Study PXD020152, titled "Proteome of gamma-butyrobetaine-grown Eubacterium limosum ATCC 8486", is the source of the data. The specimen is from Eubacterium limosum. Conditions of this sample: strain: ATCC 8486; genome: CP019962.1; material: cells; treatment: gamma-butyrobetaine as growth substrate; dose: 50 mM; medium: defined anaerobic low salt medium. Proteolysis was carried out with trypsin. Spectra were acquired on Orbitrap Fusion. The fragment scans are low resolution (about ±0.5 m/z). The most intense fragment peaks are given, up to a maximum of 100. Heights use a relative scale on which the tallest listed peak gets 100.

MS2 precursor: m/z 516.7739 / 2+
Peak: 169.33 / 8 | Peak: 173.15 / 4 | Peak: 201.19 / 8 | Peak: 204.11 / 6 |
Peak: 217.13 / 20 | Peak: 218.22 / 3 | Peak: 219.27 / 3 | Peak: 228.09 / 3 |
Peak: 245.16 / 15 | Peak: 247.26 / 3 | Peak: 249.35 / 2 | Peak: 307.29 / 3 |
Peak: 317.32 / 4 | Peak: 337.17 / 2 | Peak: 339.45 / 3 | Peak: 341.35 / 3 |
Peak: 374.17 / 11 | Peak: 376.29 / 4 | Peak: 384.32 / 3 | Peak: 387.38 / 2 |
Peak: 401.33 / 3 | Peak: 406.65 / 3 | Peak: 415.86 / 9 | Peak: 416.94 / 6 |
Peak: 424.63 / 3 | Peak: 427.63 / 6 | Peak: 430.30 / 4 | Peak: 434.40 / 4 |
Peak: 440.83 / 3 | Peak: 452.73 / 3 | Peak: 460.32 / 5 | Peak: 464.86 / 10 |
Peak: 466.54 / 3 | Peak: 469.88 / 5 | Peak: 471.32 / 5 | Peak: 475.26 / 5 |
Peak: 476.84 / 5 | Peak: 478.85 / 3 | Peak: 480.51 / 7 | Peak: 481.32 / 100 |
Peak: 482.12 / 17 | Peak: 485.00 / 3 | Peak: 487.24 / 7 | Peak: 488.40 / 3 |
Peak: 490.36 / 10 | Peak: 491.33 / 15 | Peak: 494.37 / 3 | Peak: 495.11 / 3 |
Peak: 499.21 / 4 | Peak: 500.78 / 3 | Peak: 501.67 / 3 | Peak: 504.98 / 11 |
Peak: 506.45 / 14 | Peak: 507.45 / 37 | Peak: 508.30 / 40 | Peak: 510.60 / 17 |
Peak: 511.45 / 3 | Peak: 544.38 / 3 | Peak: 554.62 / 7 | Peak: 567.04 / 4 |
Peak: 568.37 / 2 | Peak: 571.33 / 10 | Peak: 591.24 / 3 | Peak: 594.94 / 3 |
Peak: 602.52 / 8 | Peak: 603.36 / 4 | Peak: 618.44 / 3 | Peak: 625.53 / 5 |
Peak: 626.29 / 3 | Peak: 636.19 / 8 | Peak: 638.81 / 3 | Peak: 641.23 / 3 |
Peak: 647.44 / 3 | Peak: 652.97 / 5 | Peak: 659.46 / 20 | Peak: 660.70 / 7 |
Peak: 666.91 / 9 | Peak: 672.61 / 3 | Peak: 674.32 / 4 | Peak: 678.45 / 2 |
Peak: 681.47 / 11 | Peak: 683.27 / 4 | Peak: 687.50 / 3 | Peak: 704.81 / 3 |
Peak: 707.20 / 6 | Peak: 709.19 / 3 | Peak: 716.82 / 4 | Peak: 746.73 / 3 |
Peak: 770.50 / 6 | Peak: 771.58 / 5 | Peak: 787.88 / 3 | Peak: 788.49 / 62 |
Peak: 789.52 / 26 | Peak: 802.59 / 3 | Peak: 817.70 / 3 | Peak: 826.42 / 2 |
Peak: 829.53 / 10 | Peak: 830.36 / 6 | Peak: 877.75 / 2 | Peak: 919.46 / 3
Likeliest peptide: LMEGGDLIGK
Certainty: 99%
Other candidates: none
Mods: none; Chemical formula: C44H77N11O15S; Explained intensity: 30%; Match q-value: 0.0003; Observed mass: 1031.533 Da
Explained peaks: y2 at 204.11; a2 at 217.13; b2 at 245.16; y3 at 317.32; b3 at 374.17; y4 at 430.30; parent-H2O++ at 507.45; y6 at 602.52; y7 at 659.46; y8-H2O at 770.50; y8 at 788.49; y8 iso1 at 789.52; b8 at 829.53; b8 iso1 at 830.36; y9 at 919.46